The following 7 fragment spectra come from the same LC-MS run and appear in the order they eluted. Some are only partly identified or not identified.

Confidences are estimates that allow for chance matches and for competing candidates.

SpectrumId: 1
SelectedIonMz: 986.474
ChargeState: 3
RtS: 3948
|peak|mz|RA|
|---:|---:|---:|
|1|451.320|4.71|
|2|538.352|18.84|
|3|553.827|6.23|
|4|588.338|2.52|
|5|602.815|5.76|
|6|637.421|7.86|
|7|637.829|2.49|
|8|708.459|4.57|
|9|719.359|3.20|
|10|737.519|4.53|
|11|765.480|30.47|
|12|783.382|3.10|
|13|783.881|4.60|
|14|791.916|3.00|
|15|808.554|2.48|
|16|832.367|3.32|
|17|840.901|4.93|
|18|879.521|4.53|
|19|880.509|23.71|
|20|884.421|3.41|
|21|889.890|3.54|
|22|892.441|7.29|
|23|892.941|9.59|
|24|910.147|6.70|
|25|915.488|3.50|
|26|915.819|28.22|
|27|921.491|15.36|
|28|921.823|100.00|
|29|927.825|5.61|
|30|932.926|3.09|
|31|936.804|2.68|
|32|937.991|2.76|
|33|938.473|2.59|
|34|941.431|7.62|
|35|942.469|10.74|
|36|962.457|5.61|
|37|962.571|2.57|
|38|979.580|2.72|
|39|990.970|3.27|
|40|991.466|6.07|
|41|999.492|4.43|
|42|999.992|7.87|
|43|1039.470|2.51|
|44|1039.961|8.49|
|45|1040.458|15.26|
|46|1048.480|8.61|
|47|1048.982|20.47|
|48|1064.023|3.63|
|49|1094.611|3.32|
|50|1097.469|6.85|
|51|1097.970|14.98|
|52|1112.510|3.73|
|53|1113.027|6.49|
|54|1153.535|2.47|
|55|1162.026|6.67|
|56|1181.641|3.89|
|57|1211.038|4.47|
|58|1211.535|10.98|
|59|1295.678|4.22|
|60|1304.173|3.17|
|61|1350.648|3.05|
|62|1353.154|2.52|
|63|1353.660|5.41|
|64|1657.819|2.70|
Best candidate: (+304.21)-K(+304.21)AS(+79.97)NDS(+79.97)YENSDVNGAVSK(+304.21), likely, 75%; or (+304.21)-K(+304.21)AS(+79.97)NDSY(+79.97)ENSDVNGAVSK(+304.21), unlikely, 20%
Positional isomers that this scan does not fully resolve.
Source protein: DnaJ protein, putative (PF3D7_0823800, Q8IB72); Protein positions: 4-21; Species: Plasmodium falciparum
Assignments, assuming the first:
mz,ion
765.48,y5
538.35,y2
1040.46,b12²⁺ 13C
1039.96,b12²⁺
637.42,y3
941.43,b11-H3PO4²⁺
553.83,b5-H3PO4²⁺
991.47,b12-H3PO4²⁺ 13C
602.82,b5²⁺
451.32,y1
783.88,b8-H3PO4²⁺ 13C
708.46,y4
737.52,b1
879.52,y6
832.37,b8²⁺
990.97,b12-H3PO4²⁺
783.38,b8-H3PO4²⁺
808.55,b2

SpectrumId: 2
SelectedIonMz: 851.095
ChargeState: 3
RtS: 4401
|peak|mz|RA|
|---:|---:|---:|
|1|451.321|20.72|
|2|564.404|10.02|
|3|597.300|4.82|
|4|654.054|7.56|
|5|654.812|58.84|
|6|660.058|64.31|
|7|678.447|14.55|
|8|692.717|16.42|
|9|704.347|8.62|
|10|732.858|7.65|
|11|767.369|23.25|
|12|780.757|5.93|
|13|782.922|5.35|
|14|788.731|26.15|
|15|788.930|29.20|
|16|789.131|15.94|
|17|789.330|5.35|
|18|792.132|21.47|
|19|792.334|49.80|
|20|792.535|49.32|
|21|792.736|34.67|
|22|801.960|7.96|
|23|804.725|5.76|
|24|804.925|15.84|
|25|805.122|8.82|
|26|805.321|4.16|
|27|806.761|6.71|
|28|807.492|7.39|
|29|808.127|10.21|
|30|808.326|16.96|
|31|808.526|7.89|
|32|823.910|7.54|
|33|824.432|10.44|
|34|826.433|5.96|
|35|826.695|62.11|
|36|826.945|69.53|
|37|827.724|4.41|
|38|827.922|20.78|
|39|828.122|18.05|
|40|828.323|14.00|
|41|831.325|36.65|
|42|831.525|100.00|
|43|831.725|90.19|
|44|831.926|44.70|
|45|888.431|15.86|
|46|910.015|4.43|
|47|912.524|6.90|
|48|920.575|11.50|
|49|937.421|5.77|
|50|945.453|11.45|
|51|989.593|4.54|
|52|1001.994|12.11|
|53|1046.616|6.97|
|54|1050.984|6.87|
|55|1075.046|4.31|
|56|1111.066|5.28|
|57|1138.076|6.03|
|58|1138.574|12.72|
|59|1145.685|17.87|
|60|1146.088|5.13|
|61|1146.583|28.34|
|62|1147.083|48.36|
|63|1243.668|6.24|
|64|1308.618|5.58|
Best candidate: (+42.01)-AC(+57.02)SDK(+304.21)REDVGS(+79.97)LENIK(+304.21), confident, 99%
Modified residues: acetylation on the N-terminus, carbamidomethylation on C2, a TMTpro tag on K5, phosphorylation on S11 and a TMTpro tag on K16; Source protein: Uncharacterized protein (PF3D7_1104300, Q8IIV9); Protein positions: 2-17; Species: Plasmodium falciparum; Residues the ladder does not order: A1-E7
Assignments:
mz,ion
654.81,b8²⁺
767.37,b11-H3PO4²⁺
451.32,y1
1145.69,y8-H3PO4
888.43,b13-H3PO4²⁺
678.45,y3
1001.99,b15-H3PO4²⁺
920.58,y5
945.45,b14-H3PO4²⁺
564.40,y2
704.35,b9²⁺
732.86,b10²⁺
823.91,b12-H3PO4²⁺
807.49,y4
1046.62,y7-H3PO4
1050.98,b15²⁺
1243.67,y8
937.42,b13²⁺
1308.62,b8
597.30,b7²⁺
989.59,y6-H3PO4

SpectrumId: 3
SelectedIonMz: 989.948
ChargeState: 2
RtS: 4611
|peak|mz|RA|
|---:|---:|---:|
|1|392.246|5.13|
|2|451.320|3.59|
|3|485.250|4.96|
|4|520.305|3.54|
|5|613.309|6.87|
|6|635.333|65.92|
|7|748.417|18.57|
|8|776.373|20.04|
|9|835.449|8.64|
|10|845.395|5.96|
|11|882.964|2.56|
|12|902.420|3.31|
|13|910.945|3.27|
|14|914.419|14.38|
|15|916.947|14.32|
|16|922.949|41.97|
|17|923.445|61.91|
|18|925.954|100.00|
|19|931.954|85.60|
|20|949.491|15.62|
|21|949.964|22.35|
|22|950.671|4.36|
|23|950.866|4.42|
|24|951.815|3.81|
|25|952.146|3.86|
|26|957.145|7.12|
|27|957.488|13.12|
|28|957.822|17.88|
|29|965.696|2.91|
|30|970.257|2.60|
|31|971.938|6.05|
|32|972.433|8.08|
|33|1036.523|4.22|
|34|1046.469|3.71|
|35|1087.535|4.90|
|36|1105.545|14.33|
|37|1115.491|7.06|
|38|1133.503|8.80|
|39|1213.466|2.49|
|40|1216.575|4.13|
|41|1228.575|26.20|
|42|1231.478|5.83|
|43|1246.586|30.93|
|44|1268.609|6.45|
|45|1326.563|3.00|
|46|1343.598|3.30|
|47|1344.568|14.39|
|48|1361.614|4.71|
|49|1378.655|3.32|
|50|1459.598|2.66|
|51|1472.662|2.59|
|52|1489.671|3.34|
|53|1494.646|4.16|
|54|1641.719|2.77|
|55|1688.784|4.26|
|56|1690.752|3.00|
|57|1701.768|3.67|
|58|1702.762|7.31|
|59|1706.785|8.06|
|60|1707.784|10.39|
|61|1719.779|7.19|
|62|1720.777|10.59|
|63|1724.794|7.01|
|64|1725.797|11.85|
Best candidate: (+304.21)-SQDLSNSS(+79.97)YQFYR, confident, 99%
Modified residues: a TMTpro tag on the N-terminus and phosphorylation on S8; Source protein: SNARE protein, putative (PF3D7_1324700, C0H5D3); Protein positions: 197-209; Species: Plasmodium falciparum; Residues the ladder does not order: Y12-R13
Assignments:
mz,ion
635.33,b3
1246.59,y10-H3PO4
776.37,y5
748.42,b4
949.49,b6
1344.57,y10
1105.55,b8-H3PO4
1707.78,b12-H3PO4 13C
1133.50,y9-H3PO4
835.45,b5
1706.79,b12-H3PO4
613.31,y4
1268.61,b9-H3PO4
845.40,y6-H3PO4
1231.48,y9
392.25,b1
485.25,y3
1361.61,y11-H3PO4
1036.52,b7
1494.65,b10
1046.47,y8-H3PO4
520.31,b2
1489.67,y12-H3PO4
1326.56,y10-H2O
1641.72,b11
1459.60,y11
1213.47,y9-H2O

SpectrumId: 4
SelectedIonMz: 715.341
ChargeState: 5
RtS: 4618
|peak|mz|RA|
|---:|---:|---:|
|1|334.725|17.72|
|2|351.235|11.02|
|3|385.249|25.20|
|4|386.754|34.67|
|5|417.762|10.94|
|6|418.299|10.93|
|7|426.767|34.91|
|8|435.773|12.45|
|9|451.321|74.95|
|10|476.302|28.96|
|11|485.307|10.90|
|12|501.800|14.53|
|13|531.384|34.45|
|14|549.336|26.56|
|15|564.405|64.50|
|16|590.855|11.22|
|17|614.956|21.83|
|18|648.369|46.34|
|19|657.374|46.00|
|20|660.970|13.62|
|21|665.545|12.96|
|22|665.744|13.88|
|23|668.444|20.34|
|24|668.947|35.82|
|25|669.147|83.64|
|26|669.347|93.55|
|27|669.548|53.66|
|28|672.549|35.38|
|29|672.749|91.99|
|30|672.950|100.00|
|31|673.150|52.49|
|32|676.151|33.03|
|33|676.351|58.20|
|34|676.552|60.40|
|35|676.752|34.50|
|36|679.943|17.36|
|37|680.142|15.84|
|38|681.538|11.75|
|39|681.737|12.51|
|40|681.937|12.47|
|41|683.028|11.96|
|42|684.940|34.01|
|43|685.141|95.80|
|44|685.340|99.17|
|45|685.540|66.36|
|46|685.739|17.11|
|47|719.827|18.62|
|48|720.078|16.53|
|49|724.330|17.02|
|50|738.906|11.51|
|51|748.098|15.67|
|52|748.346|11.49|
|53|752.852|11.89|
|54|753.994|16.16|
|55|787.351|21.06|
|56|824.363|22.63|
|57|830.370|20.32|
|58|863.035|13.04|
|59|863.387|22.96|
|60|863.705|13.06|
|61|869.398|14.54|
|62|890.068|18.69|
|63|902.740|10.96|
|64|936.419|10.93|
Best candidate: (+304.21)-ILHTTVQTDYSS(+79.97)NRS(+79.97)NC(+57.02)ETEAHLK(+304.21), unlikely, 15%; or (+304.21)-ILHTTVQTDYS(+79.97)S(+79.97)NRSNC(+57.02)ETEAHLK(+304.21), unlikely, 15%; or (+304.21)-ILHTTVQTDYS(+79.97)SNRS(+79.97)NC(+57.02)ETEAHLK(+304.21), unlikely, 10%; or (+304.21)-ILHTTVQT(+79.97)DYSS(+79.97)NRSNC(+57.02)ETEAHLK(+304.21), unlikely, 10%; or none of these, possible, 50%
Positional isomers that this scan does not fully resolve.
Assignments, assuming the first:
mz,ion
451.32,y1
564.41,y2
648.37,b9-H2O²⁺
657.37,b9²⁺
426.77,b5-H2O²⁺
386.75,y4²⁺
531.38,b2
476.30,b6-H2O²⁺
549.34,b7²⁺
385.25,b4²⁺
614.96,y12³⁺
668.44,b3
334.73,b3²⁺
753.99,y15³⁺
501.80,y6²⁺
435.77,b5²⁺
738.91,b10²⁺
590.86,b8-H2O²⁺
351.24,y3²⁺
418.30,b1
485.31,b6²⁺

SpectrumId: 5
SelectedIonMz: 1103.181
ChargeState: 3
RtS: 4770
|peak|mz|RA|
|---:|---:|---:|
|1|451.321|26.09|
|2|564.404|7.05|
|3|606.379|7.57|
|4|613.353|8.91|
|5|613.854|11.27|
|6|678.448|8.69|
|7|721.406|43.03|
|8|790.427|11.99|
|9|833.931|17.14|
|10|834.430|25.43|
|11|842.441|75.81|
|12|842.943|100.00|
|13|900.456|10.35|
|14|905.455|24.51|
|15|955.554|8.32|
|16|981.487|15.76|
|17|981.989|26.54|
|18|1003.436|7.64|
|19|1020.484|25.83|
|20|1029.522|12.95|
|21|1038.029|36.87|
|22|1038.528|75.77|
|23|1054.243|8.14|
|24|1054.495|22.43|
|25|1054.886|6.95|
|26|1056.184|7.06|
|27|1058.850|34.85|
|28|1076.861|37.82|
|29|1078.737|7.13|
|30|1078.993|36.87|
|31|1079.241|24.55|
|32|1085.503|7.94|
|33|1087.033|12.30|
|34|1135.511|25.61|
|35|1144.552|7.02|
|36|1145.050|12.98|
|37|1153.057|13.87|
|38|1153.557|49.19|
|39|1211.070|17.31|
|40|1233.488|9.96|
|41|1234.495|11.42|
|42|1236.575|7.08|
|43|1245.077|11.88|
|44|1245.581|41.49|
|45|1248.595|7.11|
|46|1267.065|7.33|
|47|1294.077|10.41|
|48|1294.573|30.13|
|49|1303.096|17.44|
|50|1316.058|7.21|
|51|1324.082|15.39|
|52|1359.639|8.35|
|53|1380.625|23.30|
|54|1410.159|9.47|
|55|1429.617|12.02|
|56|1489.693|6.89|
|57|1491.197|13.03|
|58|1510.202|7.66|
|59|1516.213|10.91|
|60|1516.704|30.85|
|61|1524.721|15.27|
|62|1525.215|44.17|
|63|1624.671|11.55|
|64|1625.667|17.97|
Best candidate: (+304.21)-STLDS(+79.97)DDDIYDNTNENRNYNIK(+304.21), confident, 99%
Modified residues: a TMTpro tag on the N-terminus, phosphorylation on S5 and a TMTpro tag on K22; Source protein: Uncharacterized protein (PF3D7_1362800, C0H5K3); Protein positions: 1710-1731; Species: Plasmodium falciparum; Residues the ladder does not order: S1-L3, S5-D6, Y10-D11, N12-E15, N16-R17, N18-Y19
Assignments:
mz,ion
842.94,y11²⁺ 13C
842.44,y11²⁺
1038.53,y14²⁺ 13C
721.41,b4
1038.03,y14²⁺
1294.57,y18²⁺ 13C
981.99,y13²⁺ 13C
451.32,y1
1020.48,b7-H3PO4
1135.51,b8-H3PO4
834.43,y11-NH3²⁺ 13C
905.46,b6-H3PO4
1625.67,b11 13C
833.93,y11-NH3²⁺
981.49,y13²⁺
1153.06,y16²⁺
1145.05,y16-NH3²⁺ 13C
1029.52,y14-NH3²⁺
1087.03,y15-NH3²⁺
790.43,b5-H3PO4
1245.08,y18-H3PO4²⁺
1624.67,b11
1234.50,b8 13C
613.85,y7²⁺ 13C
1294.08,y18²⁺
1233.49,b8
613.35,y7²⁺
678.45,y3
955.55,y5
1003.44,b6
606.38,b3
1248.60,b9-H3PO4
564.40,y2
1144.55,y16-NH3²⁺

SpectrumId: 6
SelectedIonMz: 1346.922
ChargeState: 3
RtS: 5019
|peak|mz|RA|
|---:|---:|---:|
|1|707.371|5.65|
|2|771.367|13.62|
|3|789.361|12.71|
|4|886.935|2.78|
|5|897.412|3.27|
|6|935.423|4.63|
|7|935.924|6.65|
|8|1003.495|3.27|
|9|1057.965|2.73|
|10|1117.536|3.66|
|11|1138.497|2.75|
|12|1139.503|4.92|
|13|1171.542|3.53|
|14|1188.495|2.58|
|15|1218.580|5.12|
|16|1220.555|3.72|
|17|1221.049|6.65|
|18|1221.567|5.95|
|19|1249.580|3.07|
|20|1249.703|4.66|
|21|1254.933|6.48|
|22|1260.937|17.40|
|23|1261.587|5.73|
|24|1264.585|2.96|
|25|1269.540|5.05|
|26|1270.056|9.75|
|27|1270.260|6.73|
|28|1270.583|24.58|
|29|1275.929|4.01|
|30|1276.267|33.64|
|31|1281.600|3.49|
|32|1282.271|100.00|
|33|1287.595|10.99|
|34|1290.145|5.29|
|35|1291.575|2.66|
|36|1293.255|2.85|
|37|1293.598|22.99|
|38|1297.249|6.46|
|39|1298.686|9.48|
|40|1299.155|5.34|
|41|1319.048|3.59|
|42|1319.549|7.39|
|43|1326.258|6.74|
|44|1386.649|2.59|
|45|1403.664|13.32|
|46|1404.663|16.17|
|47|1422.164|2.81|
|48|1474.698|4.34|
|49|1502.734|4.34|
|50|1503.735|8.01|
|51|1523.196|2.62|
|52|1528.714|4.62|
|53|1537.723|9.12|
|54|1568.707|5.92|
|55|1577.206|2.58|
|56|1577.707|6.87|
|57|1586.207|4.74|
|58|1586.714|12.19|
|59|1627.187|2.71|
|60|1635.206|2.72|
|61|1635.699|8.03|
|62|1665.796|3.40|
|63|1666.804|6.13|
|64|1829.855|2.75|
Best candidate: (+304.21)-GFM(+15.99)DGS(+79.97)SK(+304.21)GS(+79.97)NDENYYVGQTNTIGNTNNNR, unlikely, 35%; or (+304.21)-GFM(+15.99)DGS(+79.97)S(+79.97)K(+304.21)GSNDENYYVGQTNTIGNTNNNR, unlikely, 30%; or (+304.21)-GFM(+15.99)DGSS(+79.97)K(+304.21)GS(+79.97)NDENYYVGQTNTIGNTNNNR, unlikely, 20%
Positional isomers that this scan does not fully resolve.
Source protein: AP2/ERF domain-containing protein PFD0985w (PFD0985w, Q8I1N6); Protein positions: 2127-2156; Species: Plasmodium falciparum
Assignments, assuming the first:
mz,ion
1404.66,y13 13C
771.37,b4
1403.66,y13
789.36,y7
935.92,b12-H3PO4²⁺ 13C
1666.80,y15 13C
707.37,b4-CH4SO
1218.58,y11
935.42,b12-H3PO4²⁺
1502.73,y14
1117.54,y10
1665.80,y15
897.41,b6-H3PO4
1003.50,y9
1138.50,b15-H3PO4²⁺
1386.65,y13-NH3

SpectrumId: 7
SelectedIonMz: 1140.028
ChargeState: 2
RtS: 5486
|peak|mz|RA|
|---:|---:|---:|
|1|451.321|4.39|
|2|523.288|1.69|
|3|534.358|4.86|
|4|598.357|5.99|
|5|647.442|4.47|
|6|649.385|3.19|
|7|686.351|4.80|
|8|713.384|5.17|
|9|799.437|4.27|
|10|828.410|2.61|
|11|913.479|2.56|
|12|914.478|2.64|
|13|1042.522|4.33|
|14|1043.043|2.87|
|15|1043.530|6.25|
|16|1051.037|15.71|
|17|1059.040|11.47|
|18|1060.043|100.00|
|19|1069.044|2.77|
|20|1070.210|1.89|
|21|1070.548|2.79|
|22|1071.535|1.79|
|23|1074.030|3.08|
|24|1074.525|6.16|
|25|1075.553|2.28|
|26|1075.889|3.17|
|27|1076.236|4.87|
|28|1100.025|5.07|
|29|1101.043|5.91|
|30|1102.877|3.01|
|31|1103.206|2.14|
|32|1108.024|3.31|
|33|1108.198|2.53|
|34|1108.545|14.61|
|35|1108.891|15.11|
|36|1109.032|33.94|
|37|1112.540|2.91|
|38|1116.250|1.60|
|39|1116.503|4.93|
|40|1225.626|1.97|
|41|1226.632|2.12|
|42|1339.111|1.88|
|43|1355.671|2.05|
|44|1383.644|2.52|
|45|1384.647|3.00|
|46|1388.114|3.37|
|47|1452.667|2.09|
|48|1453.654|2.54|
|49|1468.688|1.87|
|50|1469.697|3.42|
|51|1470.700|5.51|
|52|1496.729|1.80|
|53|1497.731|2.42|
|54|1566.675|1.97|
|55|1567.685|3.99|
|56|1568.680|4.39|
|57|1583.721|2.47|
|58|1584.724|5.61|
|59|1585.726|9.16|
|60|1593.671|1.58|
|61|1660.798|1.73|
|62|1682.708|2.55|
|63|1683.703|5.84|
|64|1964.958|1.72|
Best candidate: (+304.21)-SMYLNES(+79.97)LEDDM(+15.99)K(+304.21), probable, 90%
Modified residues: a TMTpro tag on the N-terminus, phosphorylation on S7, oxidation on M12 and a TMTpro tag on K13; Source protein: Secreted ookinete protein, putative (PF3D7_0108700, Q8I255); Protein positions: 879-891; Species: Plasmodium falciparum; Residues the ladder does not order: S1-M2, L8-E9
Assignments:
mz,ion
598.36,y2
713.38,y3
534.36,y2-CH4SO
686.35,b3
451.32,y1
1042.52,b6
799.44,b4
1108.02,precursor-CH4SO²⁺
649.39,y3-CH4SO
1070.55,y6
914.48,b5 13C
828.41,y4
913.48,b5
1583.72,b11-H3PO4
1566.68,b10
1468.69,b10-H3PO4
523.29,b2

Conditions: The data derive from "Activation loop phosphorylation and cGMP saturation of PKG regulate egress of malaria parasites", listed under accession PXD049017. Sample: Plasmodium falciparum 3D7. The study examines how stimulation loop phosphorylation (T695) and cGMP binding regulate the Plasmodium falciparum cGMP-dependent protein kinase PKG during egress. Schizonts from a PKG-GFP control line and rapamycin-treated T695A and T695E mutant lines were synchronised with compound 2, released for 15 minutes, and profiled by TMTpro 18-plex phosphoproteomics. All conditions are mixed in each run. Experimental condition: strain: 3D7; material: schizonts; treatment: compound 2 for 2 h then washout for 15 min; extract: phosphopeptides (SMOAC TiO2 and Fe-NTA), high pH reversed-phase fraction; tmt mix: PKG-GFP control, pkg T695A and pkg T695E lines (rapamycin treated), 3 biological x 2 technical replicates; fraction: 4. Digestion was done with trypsin. Fragmentation was carried out by CID, with Orbitrap Eclipse as the instrument.